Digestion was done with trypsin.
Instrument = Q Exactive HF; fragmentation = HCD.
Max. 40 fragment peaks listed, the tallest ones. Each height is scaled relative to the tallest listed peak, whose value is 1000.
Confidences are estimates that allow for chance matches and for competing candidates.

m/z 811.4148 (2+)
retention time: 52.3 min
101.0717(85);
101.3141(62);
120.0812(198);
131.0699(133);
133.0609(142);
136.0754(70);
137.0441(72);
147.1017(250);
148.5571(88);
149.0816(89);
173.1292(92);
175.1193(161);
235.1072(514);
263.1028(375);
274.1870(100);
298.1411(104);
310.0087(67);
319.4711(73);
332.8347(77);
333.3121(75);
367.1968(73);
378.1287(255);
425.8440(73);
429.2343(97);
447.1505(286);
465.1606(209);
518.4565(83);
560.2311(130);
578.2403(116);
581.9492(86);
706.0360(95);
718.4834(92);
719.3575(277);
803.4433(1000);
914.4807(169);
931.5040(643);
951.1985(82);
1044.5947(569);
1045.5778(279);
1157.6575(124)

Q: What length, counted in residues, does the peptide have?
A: The peptide has 14 residues.

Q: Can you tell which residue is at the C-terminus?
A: That is arginine (R).

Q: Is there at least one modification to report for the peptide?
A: No modifications to list.

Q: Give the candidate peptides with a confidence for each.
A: DFDSLLQGVEMIVR
Assignment confidence: high

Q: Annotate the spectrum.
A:
175.12: y1
274.19: y2
803.44: y7
931.50: y8
1044.59: y9
1157.66: y10
263.10: b2
378.13: b3
465.16: b4
578.24: b5
914.48: y8-NH3
447.15: b4-H2O
560.23: b5-H2O
235.11: a2
429.23: internal DSLL
101.07: Imm-Q
120.08: Imm-F

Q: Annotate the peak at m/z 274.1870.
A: The peak at m/z 274.1870 belongs to y2, i.e. the last 2 residues (VR), charge 1+.

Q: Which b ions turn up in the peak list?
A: b2, b3, b4 and b5.

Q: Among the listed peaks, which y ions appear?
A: y1, y2, y7, y8, y9 and y10.

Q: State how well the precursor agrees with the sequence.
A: Error in ppm: -1.9 (calculated m/z 811.4163).